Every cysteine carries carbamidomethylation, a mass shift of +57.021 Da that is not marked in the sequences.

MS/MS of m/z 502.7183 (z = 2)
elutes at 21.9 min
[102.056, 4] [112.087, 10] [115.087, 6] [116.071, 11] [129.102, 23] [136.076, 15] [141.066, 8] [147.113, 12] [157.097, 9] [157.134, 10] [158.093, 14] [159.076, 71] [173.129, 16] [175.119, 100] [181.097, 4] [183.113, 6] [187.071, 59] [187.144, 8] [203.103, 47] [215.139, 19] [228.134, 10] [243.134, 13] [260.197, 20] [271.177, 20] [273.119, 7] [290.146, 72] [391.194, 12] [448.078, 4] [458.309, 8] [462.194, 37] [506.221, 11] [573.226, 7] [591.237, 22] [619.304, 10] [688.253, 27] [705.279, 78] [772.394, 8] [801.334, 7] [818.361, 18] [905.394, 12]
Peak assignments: y1 +R at 175.119, y2 +D at 290.146, y4 +GD at 462.194, y5 +E at 591.237, y6 +N at 705.279, y7 +L at 818.361, b2 +DA at 187.071, y1-NH3 at 158.093, y2-NH3 at 273.119, y5-H2O at 573.226, y6-NH3 at 688.253, y7-NH3 at 801.334, a2 at 159.076, internal-LN at 228.134, imm(E) at 102.056, imm(R-NH3) at 112.087
Suggested sequence: DALNEGDDR
Confidence: 99%
Modifications: none
Calculated mass: 1003.4207 Da
Mass error: +1.4 ppm
Bonds covered: 6 of 8
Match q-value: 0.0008
Measured neutral mass: 1003.422 Da
Residues whose order the peaks leave open: D1-A2, G6-D7

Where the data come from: In terms of species, the sample is from Synechococcus elongatus PCC 7942 = FACHB-805. The sample: strain: PCC 7942; material: isolated thylakoid membranes; genotype: wild type; medium: BG11; treatment: growth light (40 µmol photons m-2 s-1); time: 14 days. Proteins were subjected to digestion with trypsin. The instrument in this experiment was Q Exactive.